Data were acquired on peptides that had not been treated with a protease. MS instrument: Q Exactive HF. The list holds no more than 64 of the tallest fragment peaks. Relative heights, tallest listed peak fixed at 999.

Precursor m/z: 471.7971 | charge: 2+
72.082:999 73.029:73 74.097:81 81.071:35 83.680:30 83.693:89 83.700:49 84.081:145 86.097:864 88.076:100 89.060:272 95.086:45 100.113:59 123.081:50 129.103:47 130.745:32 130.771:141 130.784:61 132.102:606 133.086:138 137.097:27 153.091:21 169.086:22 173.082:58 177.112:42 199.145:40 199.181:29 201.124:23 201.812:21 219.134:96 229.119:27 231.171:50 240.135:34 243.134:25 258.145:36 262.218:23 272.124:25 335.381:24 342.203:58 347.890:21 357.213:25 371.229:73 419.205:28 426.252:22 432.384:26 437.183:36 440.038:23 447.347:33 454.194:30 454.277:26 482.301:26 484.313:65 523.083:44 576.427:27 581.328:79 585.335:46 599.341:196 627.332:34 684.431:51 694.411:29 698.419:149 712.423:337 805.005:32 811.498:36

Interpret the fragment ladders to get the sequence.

Precursor record: m/z 471.7971 | charge 2+ | neutral mass 941.580 Da.

b ions read from the N-terminal end; the starting point is a proton (1.007):
b2 258.145: +257.138 = a gap that may be E + K, or R + T (this step gives no order)
b3 371.229: +113.084 = L/I
b4 484.313: +113.084 = L/I
b5 599.341: +115.028 = D
b6 712.423: +113.082 = L/I
b7 811.498: +99.075 = V
The gap from the last b ion to the whole peptide (MH+, less water) is 113.08, which corresponds to L/I

Result: <gap 257.138>LLDLVL, incomplete where a mass is shown. Leu and Ile weigh the same, so both are written L.

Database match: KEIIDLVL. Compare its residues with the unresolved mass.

257.138: KE, 257.138 by calculation
Peptide mass: 941.580 Da (calculated).

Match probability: 99%
Identified fragments: 72.082 imm V, 84.081 imm K-NH3, 86.097 imm L/I, 132.102 y1, 201.124 internal-ID-CO, 229.119 internal-ID, 231.171 y2, 240.135 b2-H2O, 243.134 internal-EI, 258.145 b2, 342.203 internal-IID, 371.229 b3, 484.313 b4, 581.328 b5-H2O, 599.341 b5, 684.431 a6, 694.411 b6-H2O, 712.423 b6, 811.498 b7